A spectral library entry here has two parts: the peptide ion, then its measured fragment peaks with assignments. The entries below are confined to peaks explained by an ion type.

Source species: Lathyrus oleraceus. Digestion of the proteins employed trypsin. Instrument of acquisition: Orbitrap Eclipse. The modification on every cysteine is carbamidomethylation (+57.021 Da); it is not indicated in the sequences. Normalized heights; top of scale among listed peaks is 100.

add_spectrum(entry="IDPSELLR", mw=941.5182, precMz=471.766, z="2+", peaks=[(86.096, 36, "imm(L/I)"), (157.097, 6, "internal PS-CO"), (158.092, 1, "y1-NH3"), (167.081, 1, "internal PS-H2O"), (175.119, 11, "y1"), (185.092, 8, "internal PS"), (201.123, 18, "a2"), (213.087, 1, "internal DP"), (229.118, 14, "b2"), (271.176, 2, "y2-NH3"), (288.203, 4, "y2"), (296.124, 3, "internal PSE-H2O"), (314.134, 4, "internal PSE"), (330.166, 2, "internal SEL"), (348.706, 3, "y6-H2O(2+)"), (357.711, 76, "y6(2+)"), (384.260, 1, "y3-NH3"), (401.287, 11, "y3"), (415.225, 2, "y7(2+)"), (427.218, 4, "internal PSEL"), (512.314, 2, "y4-H2O"), (530.329, 23, "y4"), (540.303, 2, "internal PSELL"), (599.351, 4, "y5-H2O"), (617.361, 68, "y5"), (696.403, 4, "y6-H2O"), (697.387, 3, "y6-NH3"), (714.413, 100, "y6"), (829.439, 10, "y7")])
Estimated probability: 99%

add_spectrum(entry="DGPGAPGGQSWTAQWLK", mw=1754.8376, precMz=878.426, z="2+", peaks=[(129.101, 12, "y1-H2O"), (147.112, 16, "y1"), (159.091, 17, "imm(W)"), (212.102, 13, "internal GPG"), (226.118, 21, "internal PGA"), (260.196, 17, "y2"), (283.140, 10, "internal GPGA"), (309.119, 28, "b4-H2O"), (327.129, 41, "b4"), (340.161, 27, "internal PGGQ"), (370.172, 25, "a5"), (380.156, 20, "b5-H2O"), (398.167, 100, "b5"), (446.275, 21, "y3"), (574.334, 12, "y4"), (613.275, 11, "internal PGGQSW"), (645.371, 21, "y5"), (679.846, 42, "y12(2+)"), (746.417, 29, "y6"), (932.494, 17, "y7"), (1019.530, 21, "y8"), (1204.607, 10, "y10"), (1261.636, 13, "y11"), (1358.683, 83, "y12")])
Estimated probability: 99%